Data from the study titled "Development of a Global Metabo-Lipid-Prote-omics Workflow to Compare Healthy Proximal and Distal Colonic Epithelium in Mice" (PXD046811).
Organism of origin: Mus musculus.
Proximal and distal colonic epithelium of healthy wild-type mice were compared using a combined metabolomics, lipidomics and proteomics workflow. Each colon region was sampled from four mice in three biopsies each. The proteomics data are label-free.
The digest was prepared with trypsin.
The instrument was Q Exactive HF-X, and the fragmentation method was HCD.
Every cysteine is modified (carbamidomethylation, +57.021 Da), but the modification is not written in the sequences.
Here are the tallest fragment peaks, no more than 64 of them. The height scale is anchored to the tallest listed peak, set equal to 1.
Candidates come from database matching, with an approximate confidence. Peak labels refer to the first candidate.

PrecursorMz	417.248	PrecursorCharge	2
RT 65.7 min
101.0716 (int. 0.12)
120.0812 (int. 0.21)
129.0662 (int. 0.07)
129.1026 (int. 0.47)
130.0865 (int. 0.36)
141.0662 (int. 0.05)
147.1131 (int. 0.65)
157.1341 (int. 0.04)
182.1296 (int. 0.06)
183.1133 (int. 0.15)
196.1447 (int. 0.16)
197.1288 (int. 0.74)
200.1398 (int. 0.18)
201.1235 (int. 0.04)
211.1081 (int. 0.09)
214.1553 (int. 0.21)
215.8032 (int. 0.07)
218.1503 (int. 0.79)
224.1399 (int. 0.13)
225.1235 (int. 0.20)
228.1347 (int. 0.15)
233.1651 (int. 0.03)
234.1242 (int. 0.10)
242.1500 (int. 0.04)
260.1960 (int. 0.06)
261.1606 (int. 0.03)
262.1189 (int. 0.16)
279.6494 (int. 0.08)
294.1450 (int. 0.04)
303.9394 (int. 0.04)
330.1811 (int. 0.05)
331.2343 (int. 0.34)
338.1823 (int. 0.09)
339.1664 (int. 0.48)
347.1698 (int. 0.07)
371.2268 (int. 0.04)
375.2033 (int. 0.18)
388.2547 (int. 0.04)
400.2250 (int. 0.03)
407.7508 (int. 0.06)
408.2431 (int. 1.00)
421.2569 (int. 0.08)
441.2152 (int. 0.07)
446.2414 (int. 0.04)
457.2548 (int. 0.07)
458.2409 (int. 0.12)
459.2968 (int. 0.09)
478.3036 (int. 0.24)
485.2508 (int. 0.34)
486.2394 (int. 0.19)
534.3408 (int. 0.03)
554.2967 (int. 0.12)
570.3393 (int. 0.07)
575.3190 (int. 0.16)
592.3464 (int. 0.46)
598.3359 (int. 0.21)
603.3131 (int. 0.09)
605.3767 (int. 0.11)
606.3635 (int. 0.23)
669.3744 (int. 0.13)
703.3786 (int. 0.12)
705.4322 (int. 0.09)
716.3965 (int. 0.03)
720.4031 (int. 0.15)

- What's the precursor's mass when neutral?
  832.481 Da [(m/z − 1.00728) × 2].

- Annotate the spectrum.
  * 101.0716 = a1
* 120.0812 = imm. F
* 129.1026 = y1-H2O
* 130.0865 = y1-NH3
* 147.1131 = y1
* 200.1398 = y2-H2O
* 201.1235 = y2-NH3
* 214.1553 = a2
* 218.1503 = y2
* 224.1399 = b2-H2O
* 225.1235 = b2-NH3
* 228.1347 = int. LN
* 233.1651 = int. FL-CO
* 234.1242 = int. NF-CO
* 242.1500 = b2
* 261.1606 = int. FL
* 262.1189 = int. NF
* 331.2343 = y3
* 338.1823 = b3-H2O
* 339.1664 = b3-NH3
* 375.2033 = int. LNF
* 408.2431 = p-H2O++
* 446.2414 = int. NFLA
* 478.3036 = y4
* 485.2508 = b4-H2O
* 486.2394 = b4-NH3
* 575.3190 = y5-NH3
* 592.3464 = y5
* 598.3359 = b5-H2O
* 669.3744 = b6-H2O
* 705.4322 = y6

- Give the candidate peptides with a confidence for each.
  QLNFLAK, 0.99

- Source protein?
  Scaffold protein ILK (Ilk, O55222), residues 192 to 198.

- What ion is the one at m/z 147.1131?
  Identity of m/z 147.1131: y1 - the last residue (K), charge 1+.

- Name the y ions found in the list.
  y1, y2, y3, y4, y5 and y6.